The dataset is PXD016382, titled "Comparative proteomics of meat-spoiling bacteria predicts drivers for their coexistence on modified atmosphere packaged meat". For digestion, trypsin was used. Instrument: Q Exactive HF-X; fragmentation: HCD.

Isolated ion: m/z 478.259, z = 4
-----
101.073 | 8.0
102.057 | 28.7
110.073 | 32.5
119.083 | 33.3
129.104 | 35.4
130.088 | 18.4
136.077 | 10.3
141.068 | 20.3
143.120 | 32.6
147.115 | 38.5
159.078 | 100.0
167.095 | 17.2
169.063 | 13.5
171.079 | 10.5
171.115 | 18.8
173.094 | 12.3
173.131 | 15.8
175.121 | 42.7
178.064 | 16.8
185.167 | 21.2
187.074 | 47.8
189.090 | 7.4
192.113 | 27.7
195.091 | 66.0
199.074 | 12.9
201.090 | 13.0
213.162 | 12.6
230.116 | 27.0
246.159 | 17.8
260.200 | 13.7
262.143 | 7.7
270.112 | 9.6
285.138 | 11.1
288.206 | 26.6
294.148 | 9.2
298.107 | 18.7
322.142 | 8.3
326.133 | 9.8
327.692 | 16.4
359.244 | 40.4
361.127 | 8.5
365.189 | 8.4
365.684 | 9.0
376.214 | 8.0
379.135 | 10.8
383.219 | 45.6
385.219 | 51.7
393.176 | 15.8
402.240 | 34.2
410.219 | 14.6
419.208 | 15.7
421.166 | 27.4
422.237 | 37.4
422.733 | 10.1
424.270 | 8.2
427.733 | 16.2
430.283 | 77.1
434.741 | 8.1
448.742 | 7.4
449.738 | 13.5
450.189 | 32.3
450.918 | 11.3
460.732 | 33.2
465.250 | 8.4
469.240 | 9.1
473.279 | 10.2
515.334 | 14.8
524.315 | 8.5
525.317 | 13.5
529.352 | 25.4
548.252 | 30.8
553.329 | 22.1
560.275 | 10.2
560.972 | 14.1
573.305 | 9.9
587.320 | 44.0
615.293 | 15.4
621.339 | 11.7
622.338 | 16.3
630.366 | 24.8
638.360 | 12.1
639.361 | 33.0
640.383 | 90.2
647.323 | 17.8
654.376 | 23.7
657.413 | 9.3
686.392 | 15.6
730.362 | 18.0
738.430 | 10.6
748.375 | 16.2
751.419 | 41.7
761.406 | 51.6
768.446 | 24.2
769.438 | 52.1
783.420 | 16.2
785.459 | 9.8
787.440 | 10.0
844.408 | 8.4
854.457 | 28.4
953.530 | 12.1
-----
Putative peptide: TQSKDFHIVAETGIHAR
Confidence: confident
Molecular formula: C83H132N26O26
Theoretical neutral mass: 1908.9806 Da
Bond coverage: 11 of 16
Measured neutral mass: 1909.007 Da
Annotated peaks:
175.121: y1
246.159: y2
383.219: y3
192.113: y3++
553.329: y5
654.376: y6
327.692: y6++
783.420: y7
854.457: y8
427.733: y8++
953.530: y9
450.918: y12+++
560.972: y15+++
230.116: b2
560.275: b5
844.408: b7
101.073: Imm-Q
102.057: Imm-E
110.073: Imm-H